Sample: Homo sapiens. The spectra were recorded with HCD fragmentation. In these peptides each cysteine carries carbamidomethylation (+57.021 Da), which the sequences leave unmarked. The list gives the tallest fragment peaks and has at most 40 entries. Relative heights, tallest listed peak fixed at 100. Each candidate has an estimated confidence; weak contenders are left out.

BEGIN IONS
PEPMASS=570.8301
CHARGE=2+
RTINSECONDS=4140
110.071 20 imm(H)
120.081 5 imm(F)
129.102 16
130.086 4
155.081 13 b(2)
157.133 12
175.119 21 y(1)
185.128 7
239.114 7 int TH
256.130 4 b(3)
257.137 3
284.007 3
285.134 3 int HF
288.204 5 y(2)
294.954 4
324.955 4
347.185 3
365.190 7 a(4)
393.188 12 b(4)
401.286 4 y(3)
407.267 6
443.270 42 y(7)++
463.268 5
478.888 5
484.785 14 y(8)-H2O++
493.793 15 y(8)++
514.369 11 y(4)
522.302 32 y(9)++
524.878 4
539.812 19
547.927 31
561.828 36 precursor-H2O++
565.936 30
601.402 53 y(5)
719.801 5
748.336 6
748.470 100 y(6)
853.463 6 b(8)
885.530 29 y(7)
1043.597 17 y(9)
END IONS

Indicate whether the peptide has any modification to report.
No reportable modification.

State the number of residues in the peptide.
It contains 10 residues.

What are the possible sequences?
PGTHFSLILR
Confidence in the match: secure

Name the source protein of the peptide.
Signal-transducing adaptor protein 2 (STAP2, Q9UGK3), residues 83 to 92.